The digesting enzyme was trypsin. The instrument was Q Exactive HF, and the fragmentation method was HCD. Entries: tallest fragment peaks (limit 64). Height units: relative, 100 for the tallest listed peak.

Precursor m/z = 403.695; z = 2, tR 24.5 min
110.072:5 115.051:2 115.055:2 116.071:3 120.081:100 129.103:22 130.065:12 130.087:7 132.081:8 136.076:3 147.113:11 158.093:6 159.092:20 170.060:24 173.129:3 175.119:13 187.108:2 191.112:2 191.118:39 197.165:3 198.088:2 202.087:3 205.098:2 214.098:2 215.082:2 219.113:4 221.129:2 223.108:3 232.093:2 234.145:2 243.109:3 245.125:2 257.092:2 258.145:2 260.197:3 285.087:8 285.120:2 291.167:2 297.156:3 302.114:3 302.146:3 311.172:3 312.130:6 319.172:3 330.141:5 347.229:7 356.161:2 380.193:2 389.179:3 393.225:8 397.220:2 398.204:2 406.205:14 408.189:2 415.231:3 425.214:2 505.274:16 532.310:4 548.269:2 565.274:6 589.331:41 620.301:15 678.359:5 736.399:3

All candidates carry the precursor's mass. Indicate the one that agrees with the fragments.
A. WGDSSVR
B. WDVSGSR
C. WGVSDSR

B

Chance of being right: 0.99
Peak assignments:
mz,ion
175.119,y1+
319.172,y3+
406.205,y4+
505.274,y5+
620.301,y6+
302.114,b2+
158.093,y1-NH3+
245.125,y2-NH3+
302.146,y3-NH3+
389.179,y4-NH3+
159.092,Imm-W
Likely also present: AFGGQSLK, charge 2, m/z 404.22; its peaks: y1+ 147.113, b2+ 219.113, y2+ 260.197, y3+ 347.229, y5+ 532.310, y6+ 589.331, y7+ 736.399